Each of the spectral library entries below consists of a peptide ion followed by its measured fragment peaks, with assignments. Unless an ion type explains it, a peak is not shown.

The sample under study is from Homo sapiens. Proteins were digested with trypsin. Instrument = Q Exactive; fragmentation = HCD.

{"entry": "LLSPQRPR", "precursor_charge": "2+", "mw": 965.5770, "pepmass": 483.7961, "data": {"70.066": [15.0, "imm P"],"86.097": [100.0, "imm L/I"],"112.087": [16.1, "imm R-NH3"],"175.119": [19.9, "y1"],"185.091": [3.6, "internal SP"],"199.181": [97.9, "a2"],"201.124": [8.1, "internal LS"],"226.118": [3.6, "internal PQ"],"227.176": [67.2, "b2"],"255.145": [13.6, "y2-NH3"],"272.172": [36.6, "y2"],"314.207": [16.2, "b3"],"318.683": [29.0, "y5-NH3^2"],"327.196": [59.2, "y5^2"],"361.706": [5.7, "y6-H2O^2"],"362.199": [27.3, "y6-NH3^2"],"370.712": [87.7, "y6^2"],"411.250": [3.7, "y3-NH3"],"427.255": [34.9, "y7^2"],"474.791": [23.6, "precursor-H2O^2"],"539.307": [5.7, "y4-NH3"],"636.358": [38.1, "y5-NH3"],"653.385": [37.5, "y5"],"695.422": [12.7, "b6"],"723.390": [61.2, "y6-NH3"],"740.417": [41.5, "y6"],"792.474": [4.7, "b7"],"836.478": [8.0, "y7-NH3"],"853.499": [5.6, "y7"]}}
Probability: 98%

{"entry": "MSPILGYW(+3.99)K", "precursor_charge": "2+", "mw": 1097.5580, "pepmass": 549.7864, "data": {"84.081": [5.7, "imm K-NH3"],"86.097": [18.1, "imm L/I"],"104.053": [43.0, "imm M"],"129.102": [10.2, "y1-H2O"],"130.086": [5.2, "y1-NH3"],"136.076": [13.8, "imm Y"],"147.113": [14.4, "y1"],"183.149": [88.5, "internal PI-CO"],"191.085": [67.5, "a2"],"211.144": [42.8, "internal PI"],"219.080": [28.0, "b2"],"298.121": [5.6, "b3-H2O"],"298.175": [6.7, "internal SPI"],"320.161": [8.0, "y2-NH3"],"324.228": [9.2, "internal PIL"],"337.186": [12.8, "y2"],"354.145": [4.8, "internal YW(+3.99)"],"381.250": [6.5, "internal PILG"],"440.750": [54.0, "y7^2"],"500.248": [6.3, "y3"],"544.310": [7.9, "internal PILGY"],"557.272": [38.8, "y4"],"670.356": [100.0, "y5"],"734.389": [7.3, "internal PILGYW(+3.99)"],"783.440": [27.0, "y6"],"880.492": [56.9, "y7"],"967.525": [12.5, "y8"]}}
Probability: 90%